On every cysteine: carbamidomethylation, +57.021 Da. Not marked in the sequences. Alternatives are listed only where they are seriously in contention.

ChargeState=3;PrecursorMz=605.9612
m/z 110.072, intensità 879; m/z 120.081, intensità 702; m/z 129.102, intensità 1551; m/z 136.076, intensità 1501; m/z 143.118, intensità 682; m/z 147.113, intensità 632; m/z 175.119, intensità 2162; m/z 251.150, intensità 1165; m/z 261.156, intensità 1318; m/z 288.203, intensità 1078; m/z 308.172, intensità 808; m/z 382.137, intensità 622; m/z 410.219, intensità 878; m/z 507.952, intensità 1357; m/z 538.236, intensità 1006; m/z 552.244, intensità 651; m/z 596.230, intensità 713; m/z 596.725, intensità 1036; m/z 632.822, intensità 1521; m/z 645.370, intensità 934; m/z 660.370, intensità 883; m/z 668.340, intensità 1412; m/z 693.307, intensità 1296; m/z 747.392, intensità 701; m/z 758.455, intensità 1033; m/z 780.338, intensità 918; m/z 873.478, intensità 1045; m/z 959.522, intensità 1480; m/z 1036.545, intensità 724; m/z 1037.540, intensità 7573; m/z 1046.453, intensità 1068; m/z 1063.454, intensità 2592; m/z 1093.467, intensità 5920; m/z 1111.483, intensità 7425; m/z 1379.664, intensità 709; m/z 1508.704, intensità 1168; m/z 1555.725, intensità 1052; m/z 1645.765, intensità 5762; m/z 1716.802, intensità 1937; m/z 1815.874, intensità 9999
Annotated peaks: y1 +K 147.113, y2 +N 261.156, y5 +IRD 645.370, y6 +I 758.455, y7 +D 873.478, y8 +Y 1036.545, y10 2+ +PM 632.822, y11 +D 1379.664, y12 +E 1508.704, y13 +H 1645.765, y14 +A 1716.802, b3 +VAH 308.172, b5 +ED 552.244, b7 +PM 780.338, b13 1555.725, y1-H2O 129.102, a2 143.118, precursor 1815.874, HED internal 382.137, immonium H 110.072, immonium Y 136.076
Likeliest peptide: VAHEDPMYDIIRDNK
Estimated confidence: 99%
Backbone bonds with an ion: 11 of 14
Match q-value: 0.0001
Source protein: Retinitis pigmentosa 9 protein (RP9, Q8TA86)
Location: 135-149
Organism: Homo sapiens
Observed mass: 1814.862 Da
Order not shown by the fragments: P6-M7, I11-D13

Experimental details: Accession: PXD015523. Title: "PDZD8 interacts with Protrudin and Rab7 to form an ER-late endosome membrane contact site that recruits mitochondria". Taxonomy: Homo sapiens. The study identifies interaction partners of the ER protein PDZD8 and of Protrudin (ZFYVE27) to characterise an ER–late endosome membrane contact site. Endogenous proteins were immunoprecipitated from crosslinked HCT116 cells with anti-PDZD8 or anti-Protrudin antibodies, or without antibody as control, in three biological replicates each, and analysed by label-free mass spectrometry. The digest was prepared with trypsin. Acquisition was done on Q Exactive Plus. Fragments with a clear isotope pattern were recalculated as singly charged ions.